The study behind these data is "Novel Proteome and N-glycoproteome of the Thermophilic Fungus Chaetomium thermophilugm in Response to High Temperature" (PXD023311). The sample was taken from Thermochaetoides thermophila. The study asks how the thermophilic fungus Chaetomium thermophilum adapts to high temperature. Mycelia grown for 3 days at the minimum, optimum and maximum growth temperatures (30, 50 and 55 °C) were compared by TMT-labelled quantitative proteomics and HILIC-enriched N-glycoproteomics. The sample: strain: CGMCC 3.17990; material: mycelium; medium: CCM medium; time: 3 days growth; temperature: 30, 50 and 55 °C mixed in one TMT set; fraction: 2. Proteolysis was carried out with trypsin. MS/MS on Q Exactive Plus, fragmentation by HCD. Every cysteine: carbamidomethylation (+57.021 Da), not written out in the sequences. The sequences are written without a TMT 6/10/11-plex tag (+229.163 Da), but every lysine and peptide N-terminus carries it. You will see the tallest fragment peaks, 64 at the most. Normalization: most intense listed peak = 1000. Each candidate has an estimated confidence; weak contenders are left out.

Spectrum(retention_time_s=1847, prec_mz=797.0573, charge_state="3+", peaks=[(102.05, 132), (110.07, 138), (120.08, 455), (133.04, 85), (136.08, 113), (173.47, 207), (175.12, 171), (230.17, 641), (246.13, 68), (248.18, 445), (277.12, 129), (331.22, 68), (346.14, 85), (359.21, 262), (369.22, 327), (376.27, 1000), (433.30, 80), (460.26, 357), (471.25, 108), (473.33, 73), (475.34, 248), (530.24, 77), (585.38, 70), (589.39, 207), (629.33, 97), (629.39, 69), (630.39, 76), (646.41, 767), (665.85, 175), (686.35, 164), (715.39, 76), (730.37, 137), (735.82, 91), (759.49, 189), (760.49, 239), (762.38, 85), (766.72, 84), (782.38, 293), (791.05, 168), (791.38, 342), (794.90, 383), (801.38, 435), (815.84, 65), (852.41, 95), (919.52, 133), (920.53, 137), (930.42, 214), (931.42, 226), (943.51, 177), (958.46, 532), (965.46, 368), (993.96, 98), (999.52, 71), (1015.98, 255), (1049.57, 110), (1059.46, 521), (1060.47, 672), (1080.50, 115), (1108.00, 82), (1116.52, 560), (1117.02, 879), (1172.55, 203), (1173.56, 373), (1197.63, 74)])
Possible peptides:
- ETPEDEEIFECLGNVK and a sodium ion in place of a proton (+21.982 Da), position not fixed by the fragments 90%
Taxon: Chaetomium thermophilum | Neutral mass: 2388.150 Da
What each peak is:
102.05  Imm-E
120.08  Imm-F
133.04  Imm-C(cam)
230.17  whole tag
331.22  a_1
359.21  b_1
376.27  y_1
460.26  b_2
475.34  y_2
589.39  y_3
646.41  y_4
665.85  y_9^2
686.35  b_4
730.37  y_10^2
759.49  y_5
791.05  p-H2O^3
791.38  p-NH3^3
794.90  y_11^2
801.38  b_5
852.41  y_12^2
919.52  y_6
920.53  y_6 iso1
930.42  b_6
931.42  b_6 iso1
965.46  y_14^2
1015.98  y_15^2
1059.46  b_7
1060.47  b_7 iso1
1172.55  b_8